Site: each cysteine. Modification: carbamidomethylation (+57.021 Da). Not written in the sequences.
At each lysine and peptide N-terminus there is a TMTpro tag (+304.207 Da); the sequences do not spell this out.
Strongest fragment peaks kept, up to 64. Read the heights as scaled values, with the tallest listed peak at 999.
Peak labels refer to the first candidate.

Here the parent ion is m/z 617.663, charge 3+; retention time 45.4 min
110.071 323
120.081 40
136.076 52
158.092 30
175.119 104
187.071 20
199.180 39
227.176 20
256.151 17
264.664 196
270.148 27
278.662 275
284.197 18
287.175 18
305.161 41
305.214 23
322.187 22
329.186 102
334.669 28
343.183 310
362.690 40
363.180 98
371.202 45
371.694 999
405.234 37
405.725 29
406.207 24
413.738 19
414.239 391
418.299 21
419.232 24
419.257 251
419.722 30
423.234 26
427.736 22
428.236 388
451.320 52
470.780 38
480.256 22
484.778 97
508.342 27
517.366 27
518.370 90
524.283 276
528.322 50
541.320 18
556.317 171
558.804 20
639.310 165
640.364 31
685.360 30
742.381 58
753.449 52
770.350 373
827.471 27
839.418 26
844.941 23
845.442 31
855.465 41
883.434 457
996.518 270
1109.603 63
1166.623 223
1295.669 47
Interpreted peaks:
y1 175.12
y2 322.19
y3 423.23
y4 524.28
y5 639.31
y6 770.35
y7 883.43
y8 996.52
y9 1109.60
y10 1166.62
y11 1295.67
b1 419.26
b2 556.32
b2++ 278.66
b3 685.36
b3++ 343.18
b4 742.38
b4++ 371.69
b5 855.47
b5++ 428.24
b6++ 484.78
b7++ 541.32
y1-NH3 158.09
y2-NH3 305.16
y3-NH3 406.21
b2-NH3++ 270.15
b3-NH3++ 334.67
b4-H2O++ 362.69
b4-NH3++ 363.18
b5-H2O++ 419.23
b5-NH3++ 419.72
a2 528.32
a5 827.47
internal Q(+0.98)G 187.07
internal LL-CO 199.18
internal LL 227.18
internal GLL 284.20
immonium H 110.07
immonium F 120.08
intact tag 305.21
Likeliest peptide: NHQ(+0.98)GLLLMDTTFR
Confidence: secure
Modified residues: deamidation on Q3
Formula: C75[13C]7H132N20[15N]2O24S
Theoretical neutral mass: 1849.9681 Da
Bond coverage: 12 of 12
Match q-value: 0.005
Measured neutral mass: 1849.967 Da
Order not shown by the fragments: none

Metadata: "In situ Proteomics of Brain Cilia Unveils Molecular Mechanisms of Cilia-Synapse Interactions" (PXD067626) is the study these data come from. Sample organism: Mus musculus. Sample details: extract: streptavidin-enriched biotinylated proteins; fraction: fraction 6. Cleaved with trypsin. Peptide fragmentation: HCD.